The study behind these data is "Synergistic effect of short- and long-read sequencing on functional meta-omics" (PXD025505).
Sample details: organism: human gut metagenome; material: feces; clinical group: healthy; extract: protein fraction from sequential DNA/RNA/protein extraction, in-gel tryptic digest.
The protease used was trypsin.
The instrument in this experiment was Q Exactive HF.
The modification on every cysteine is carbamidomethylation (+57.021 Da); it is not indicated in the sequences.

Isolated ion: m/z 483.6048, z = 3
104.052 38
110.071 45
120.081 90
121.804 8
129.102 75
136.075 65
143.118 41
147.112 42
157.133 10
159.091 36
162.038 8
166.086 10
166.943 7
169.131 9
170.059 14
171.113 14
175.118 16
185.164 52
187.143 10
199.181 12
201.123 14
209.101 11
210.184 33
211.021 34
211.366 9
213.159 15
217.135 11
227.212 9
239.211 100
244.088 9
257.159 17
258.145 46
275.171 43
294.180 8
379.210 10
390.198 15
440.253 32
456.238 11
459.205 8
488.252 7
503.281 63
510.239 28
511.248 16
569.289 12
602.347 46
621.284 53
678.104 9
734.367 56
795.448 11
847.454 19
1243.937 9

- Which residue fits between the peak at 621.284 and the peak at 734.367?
  Peak-to-peak difference 113.083; matches leucine or isoleucine (L/I), residue mass 113.084.

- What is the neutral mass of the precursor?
  1447.793 Da, which is the difference m/z − 1.00728 multiplied by 3.

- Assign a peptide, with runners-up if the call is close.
  KFTEDLLVLDQK [99%]

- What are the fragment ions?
  imm F at 120.081 | y1-H2O at 129.102 | y1 at 147.112 | y2-H2O at 257.159 | y2-NH3 at 258.145 | y2 at 275.171 | y3 at 390.198 | internal TEDL at 459.205 | b4-H2O at 488.252 | y4 at 503.281 | y5 at 602.347 | b5 at 621.284 | b6 at 734.367 | b7 at 847.454

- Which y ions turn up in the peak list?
  y1, y2, y3, y4 and y5.

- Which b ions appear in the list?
  b5, b6 and b7.

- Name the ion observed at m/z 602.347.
  Assignment for m/z 602.347: y5, i.e. the last 5 residues (VLDQK), charge 1+.